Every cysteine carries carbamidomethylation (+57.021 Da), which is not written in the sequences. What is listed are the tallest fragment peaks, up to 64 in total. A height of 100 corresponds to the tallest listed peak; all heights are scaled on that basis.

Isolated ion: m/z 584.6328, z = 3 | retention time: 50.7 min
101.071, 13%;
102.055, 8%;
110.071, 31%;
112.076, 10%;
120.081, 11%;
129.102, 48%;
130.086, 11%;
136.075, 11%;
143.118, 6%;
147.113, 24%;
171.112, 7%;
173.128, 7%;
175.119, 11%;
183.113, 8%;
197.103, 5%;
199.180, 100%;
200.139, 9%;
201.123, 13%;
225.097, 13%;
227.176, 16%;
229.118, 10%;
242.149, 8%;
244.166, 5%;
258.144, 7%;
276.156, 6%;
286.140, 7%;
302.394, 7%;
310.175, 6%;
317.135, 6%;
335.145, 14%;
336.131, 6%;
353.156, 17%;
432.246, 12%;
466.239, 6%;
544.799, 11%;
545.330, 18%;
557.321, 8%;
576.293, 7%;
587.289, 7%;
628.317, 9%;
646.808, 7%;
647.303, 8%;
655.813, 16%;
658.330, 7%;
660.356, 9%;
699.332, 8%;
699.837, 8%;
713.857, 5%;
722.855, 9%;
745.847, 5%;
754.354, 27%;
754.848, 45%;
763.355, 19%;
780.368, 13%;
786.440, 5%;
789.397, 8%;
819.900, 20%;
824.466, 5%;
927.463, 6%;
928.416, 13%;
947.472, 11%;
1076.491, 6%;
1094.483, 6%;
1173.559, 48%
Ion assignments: {"147.113": "y1 +K", "276.156": "y2 +E", "432.246": "y3 +K(fo)", "545.330": "y4 +L", "660.356": "y5 +D", "789.397": "y6 +E", "947.472": "y8 +SA", "1173.559": "y10 +PE", "587.289": "y10^2", "655.813": "y11^2 +H", "699.332": "y12^2 +S", "763.355": "y13^2 +Q", "819.900": "y14^2 +I", "227.176": "b2 +LI", "129.102": "y1-18", "130.086": "y1-17", "258.144": "y2-18", "646.808": "y11-18^2", "647.303": "y11-17^2", "754.354": "y13-18^2", "754.848": "y13-17^2", "199.180": "a2", "197.103": "SH-28 internal", "201.123": "DL-28 internal", "225.097": "SH internal", "229.118": "DL internal", "242.149": "IQ internal", "286.140": "K(fo)E internal", "335.145": "QSH-18 internal", "353.156": "QSH internal", "466.239": "IQSH internal", "101.071": "imm. Q", "102.055": "imm. E", "110.071": "imm. H", "699.837": "y12^2 M+1"}
Best candidate: LIQSHPESAEDLK(fo)EK
Match confidence: probable
Other possibilities: none close
Formula: C75H122N20O28
Share of listed intensity explained: 73%
Precursor neutral mass: 1750.877 Da
Stretches of unproven order: P6-E7, S8-A9

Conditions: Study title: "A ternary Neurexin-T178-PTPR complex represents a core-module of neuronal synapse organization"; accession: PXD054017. Species in the dataset: Mus musculus and Rattus norvegicus. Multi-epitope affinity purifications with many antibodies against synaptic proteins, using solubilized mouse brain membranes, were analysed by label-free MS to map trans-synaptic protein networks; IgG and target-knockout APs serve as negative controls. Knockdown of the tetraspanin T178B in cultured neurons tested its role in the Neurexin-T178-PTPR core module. Conditions of this sample: material: brain membrane fraction; treatment: none (input membranes); method: Q Exactive HF-X, HCD top25. Proteins were subjected to digestion with trypsin. Tandem mass spectra were obtained by HCD.